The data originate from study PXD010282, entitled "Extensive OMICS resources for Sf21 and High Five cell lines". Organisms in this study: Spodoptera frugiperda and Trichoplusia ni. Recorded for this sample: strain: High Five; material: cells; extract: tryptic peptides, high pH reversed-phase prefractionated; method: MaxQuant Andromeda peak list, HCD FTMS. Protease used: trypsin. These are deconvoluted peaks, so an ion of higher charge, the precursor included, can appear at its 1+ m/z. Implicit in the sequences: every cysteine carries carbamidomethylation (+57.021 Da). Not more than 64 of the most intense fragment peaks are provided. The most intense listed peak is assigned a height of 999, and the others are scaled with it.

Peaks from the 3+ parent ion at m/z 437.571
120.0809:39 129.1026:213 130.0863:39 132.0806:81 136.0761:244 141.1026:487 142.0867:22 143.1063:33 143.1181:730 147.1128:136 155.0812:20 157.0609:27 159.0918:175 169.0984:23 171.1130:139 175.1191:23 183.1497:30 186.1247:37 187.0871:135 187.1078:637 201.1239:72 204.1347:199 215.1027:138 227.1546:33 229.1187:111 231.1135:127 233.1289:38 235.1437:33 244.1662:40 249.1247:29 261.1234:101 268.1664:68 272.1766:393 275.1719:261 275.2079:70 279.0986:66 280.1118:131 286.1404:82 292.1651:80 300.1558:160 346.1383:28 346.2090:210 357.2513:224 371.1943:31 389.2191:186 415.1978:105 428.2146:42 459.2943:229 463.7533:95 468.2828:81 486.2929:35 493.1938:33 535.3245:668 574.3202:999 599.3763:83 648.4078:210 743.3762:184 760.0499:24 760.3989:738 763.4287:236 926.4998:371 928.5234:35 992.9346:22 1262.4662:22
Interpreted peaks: 129.1026 = y1-H2O | 130.0863 = y1-NH3 | 136.0761 = immonium Y | 143.1181 = a2 | 147.1128 = y1 | 171.1130 = b2 | 268.1664 = y4^2 | 275.2079 = y2 | 286.1404 = b3 | 389.2191 = internal PYK | 463.7533 = y7^2 | 493.1938 = internal DVYD | 535.3245 = y4 | 648.4078 = y5 | 763.4287 = y6 | 926.4998 = y7
Top candidate: GLDVYDIPYKK
Match confidence: 0.99
Also possible: none in contention
Modifications: none; Molecular formula: C62H95N13O18; Cleavages seen: 8 of 10; Organism: Trichoplusia ni; Measured neutral mass: 1309.691 Da